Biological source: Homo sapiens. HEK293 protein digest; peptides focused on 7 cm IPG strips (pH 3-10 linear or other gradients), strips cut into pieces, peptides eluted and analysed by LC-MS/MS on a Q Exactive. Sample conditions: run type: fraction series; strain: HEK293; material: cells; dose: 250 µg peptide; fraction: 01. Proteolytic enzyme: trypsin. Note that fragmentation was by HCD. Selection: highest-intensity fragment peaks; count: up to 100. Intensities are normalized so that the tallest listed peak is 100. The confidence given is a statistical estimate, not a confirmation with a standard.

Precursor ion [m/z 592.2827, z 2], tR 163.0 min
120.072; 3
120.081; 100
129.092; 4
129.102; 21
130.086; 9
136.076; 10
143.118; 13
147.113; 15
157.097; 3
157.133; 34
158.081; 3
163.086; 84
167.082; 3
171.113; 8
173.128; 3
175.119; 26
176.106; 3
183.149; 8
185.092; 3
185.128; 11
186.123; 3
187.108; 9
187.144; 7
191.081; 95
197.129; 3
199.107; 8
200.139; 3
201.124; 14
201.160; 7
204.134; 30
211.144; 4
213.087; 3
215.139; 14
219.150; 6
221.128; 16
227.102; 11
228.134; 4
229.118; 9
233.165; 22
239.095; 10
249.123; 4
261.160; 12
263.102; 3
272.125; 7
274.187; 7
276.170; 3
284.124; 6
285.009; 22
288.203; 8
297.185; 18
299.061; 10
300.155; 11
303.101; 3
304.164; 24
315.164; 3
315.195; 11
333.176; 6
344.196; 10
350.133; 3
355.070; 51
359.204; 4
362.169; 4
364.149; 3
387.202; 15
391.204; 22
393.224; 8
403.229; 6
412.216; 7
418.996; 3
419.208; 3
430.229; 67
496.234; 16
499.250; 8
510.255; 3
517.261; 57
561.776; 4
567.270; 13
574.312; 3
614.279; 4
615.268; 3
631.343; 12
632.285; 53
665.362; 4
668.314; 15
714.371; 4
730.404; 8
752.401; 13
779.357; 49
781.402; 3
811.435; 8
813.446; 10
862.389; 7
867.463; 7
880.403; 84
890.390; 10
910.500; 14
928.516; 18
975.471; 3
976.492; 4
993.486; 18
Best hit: [Carbamyl]-FLTFDSPEGK
Probability correct: 0.99
Also possible: none in contention
Chemical formula: C54H78N12O18
Calculated monoisotopic mass: 1182.5557 Da
Precursor error: -4.1 ppm
Matched intensity: 59%
Cleavages seen: 9 of 9
Stretches of unproven order: none
Interpreted peaks: 120.081 -> immonium F; 129.102 -> y1-H2O; 130.086 -> y1-NH3; 147.113 -> y1; 157.097 -> internal SP-CO; 163.086 -> a1; 167.082 -> internal SP-H2O; 185.092 -> internal SP; 186.123 -> y2-H2O; 187.108 -> y2-NH3; 187.144 -> internal LT-CO; 191.081 -> b1; 197.129 -> internal LT-H2O; 199.107 -> internal PE-CO; 204.134 -> y2; 215.139 -> internal LT; 221.128 -> internal TF-CO; 227.102 -> internal PE; 249.123 -> internal TF; 263.102 -> internal FD; 276.170 -> a2; 284.124 -> internal PEG; 304.164 -> b2; 315.164 -> y3-H2O; 333.176 -> y3; 350.133 -> internal FDS; 364.149 -> internal TFD; 387.202 -> b3-H2O; 412.216 -> y4-H2O; 430.229 -> y4; 499.250 -> y5-H2O; 517.261 -> y5; 614.279 -> y6-H2O; 632.285 -> y6; 779.357 -> y7; 862.389 -> y8-H2O; 880.403 -> y8; 975.471 -> y9-H2O; 993.486 -> y9